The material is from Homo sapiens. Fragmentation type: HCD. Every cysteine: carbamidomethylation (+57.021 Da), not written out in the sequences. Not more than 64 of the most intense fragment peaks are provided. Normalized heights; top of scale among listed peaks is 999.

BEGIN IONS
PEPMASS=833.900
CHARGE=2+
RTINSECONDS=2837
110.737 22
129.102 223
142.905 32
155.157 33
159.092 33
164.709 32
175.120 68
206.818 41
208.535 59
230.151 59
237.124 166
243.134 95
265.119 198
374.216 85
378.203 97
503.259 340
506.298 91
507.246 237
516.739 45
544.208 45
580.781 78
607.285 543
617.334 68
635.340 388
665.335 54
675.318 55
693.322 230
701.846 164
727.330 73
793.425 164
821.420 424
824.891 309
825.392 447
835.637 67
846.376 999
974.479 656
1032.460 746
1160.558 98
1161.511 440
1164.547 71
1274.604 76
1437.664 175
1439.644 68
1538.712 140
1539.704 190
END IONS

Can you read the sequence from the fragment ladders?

For the precursor at m/z 833.900 in charge state 2+, the neutral mass is 1665.785 Da.

The y series goes from the C-terminus, and its starting value is water plus a proton (19.018):
y1 175.120: +156.102 = R
y3 374.216: +199.096 = possibly A + Q (order not shown)
y4 503.259: +129.043 = E
y 846.376: +343.117 = an unresolved gap
y 1032.460: +186.084 = W
y 1161.511: +129.051 = E
y 1274.604: +113.093 = L/I
y 1437.664: +163.060 = Y
y 1538.712: +101.048 = T
End of the y ladder to MH+: 128.08 = K

Series: b; read from: N-terminus; start: a proton (1.007):
b2 230.151: +229.144 = possibly K + T (order not shown)
b4 506.298: +276.147 = possibly L/I + Y (order not shown)
b5 635.340: +129.042 = E
b6 821.420: +186.080 = W
b 1164.547: +343.127 = an unresolved gap

So far the sequence reads KTYLEW{343.127}E{199.096}R, with masses in place of the unread parts. L stands for leucine or isoleucine, which have the same mass.

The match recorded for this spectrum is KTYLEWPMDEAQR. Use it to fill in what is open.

343.127: PMD, 343.120 by calculation
199.096: AQ, 199.096 by calculation
Total: 1665.782 Da calculated, 1665.785 Da from the precursor.

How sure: very strong, 99%
Interpreted peaks: y1 (175.120), y3 (374.216), y4 (503.259), y7 (846.376), y8 (1032.460), y8++ (516.739), y9 (1161.511), y10 (1274.604), y11 (1437.664), y12 (1538.712), b2 (230.151), b4 (506.298), b5 (635.340), b6 (821.420), b9 (1164.547), b5-H2O (617.334), a6 (793.425), prec-H2O++ (824.891), prec-NH3++ (825.392), int(TY-CO) (237.124), int(LE) (243.134), int(TY) (265.119), int(TYL) (378.203), int(TYLE) (507.246), int(PMDEA) (544.208), imm(W) (159.092), y12 13C (1539.704)